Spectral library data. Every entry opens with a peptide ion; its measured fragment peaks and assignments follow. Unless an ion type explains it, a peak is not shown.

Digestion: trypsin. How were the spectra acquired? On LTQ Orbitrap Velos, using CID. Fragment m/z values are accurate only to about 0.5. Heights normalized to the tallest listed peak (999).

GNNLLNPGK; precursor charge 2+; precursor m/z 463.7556
172.11 24 b_2
269.13 19 b_3-NH3
286.06 56 b_3
301.20 328 y_3
371.24 107 a_4
381.27 22 b_4-H2O
382.20 84 b_4-NH3
399.24 285 b_4
400.21 27 b_4 iso1
415.21 360 y_4
454.94 999 precursor-H2O(2+)
495.26 118 b_5-NH3
512.29 136 b_5
513.40 20 b_5 iso1
528.33 740 y_5
529.32 70 y_5 iso1
609.33 147 b_6-NH3
626.35 154 b_6
641.45 127 y_6
755.49 125 y_7
ID confidence: 99%

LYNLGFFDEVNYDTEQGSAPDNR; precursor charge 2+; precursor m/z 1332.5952
501.25 576 y_4
502.22 92 y_4 iso1
572.32 255 y_5
573.34 51 y_5 iso1
659.43 84 y_6
691.43 115 b_6-NH3
716.40 358 y_7
717.41 88 y_7 iso1
838.51 135 b_7-NH3
844.46 279 y_8
845.47 132 y_8 iso1
956.51 53 y_9-NH3
970.59 78 b_8
971.63 51 b_8 iso1
973.47 273 y_9
974.60 48 y_9 iso1
1056.63 70 y_10-H2O
1074.59 335 y_10
1075.60 203 y_10 iso1
1081.64 132 b_9-H2O
1099.63 64 b_9
1137.84 192 y_20(2+)
1181.65 268 b_10-NH3
1182.70 147 b_10-NH3 iso1
1189.63 892 y_11
1190.64 356 y_11 iso1
1194.89 191 y_21(2+)
1198.80 185 b_10
1199.69 125 b_10 iso1
1276.39 54 y_22(2+)
1295.79 110 b_11-NH3
1296.81 74 b_11-NH3 iso1
1312.74 189 b_11
1313.61 80 b_11 iso1
1352.65 402 y_12
1353.74 188 y_12 iso1
1448.70 110 y_13-H2O
1458.68 143 b_12-NH3
1459.87 106 b_12-NH3 iso1
1466.71 999 y_13
1467.80 583 y_13 iso1
1475.80 227 b_12
1476.76 140 b_12 iso1
1565.84 212 y_14
1566.80 250 y_14 iso1
1691.89 91 b_14
1694.89 242 y_15
1695.79 160 y_15 iso1
1802.84 69 b_15-H2O
1809.86 297 y_16
1810.84 305 y_16 iso1
1820.84 167 b_15
1821.77 105 b_15 iso1
1939.90 92 y_17-NH3
1940.96 46 y_17-NH3 iso1
1948.92 164 b_16
1950.01 103 b_16 iso1
1957.04 397 y_17
1957.95 226 y_17 iso1
ID confidence: 99%